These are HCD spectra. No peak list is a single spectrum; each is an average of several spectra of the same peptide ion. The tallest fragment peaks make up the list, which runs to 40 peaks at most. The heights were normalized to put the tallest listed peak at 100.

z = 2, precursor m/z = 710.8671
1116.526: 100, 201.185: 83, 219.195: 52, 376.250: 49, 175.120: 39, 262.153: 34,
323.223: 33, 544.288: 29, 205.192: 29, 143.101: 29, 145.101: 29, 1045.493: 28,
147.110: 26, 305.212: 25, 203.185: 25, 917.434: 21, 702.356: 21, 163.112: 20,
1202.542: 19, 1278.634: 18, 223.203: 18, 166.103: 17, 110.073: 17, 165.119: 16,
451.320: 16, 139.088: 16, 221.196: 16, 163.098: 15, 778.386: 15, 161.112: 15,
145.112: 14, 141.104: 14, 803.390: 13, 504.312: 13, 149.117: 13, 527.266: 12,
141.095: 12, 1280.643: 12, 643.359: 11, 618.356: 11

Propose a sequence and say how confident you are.
[iTRAQ8plex]-AQNC[Carbamidomethyl]VGPNTR
Est. probability: 0.99

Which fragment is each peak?
376.250 b1
175.120 y1
544.288 y5
1045.493 y9
305.212 whole tag
917.434 y8
702.356 p-17^2
778.386 b4
803.390 y7
504.312 b2
527.266 y5-17
643.359 y6
618.356 b3

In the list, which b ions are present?
b1, b2, b3 and b4.

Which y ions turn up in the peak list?
y1, y5, y6, y7, y8 and y9.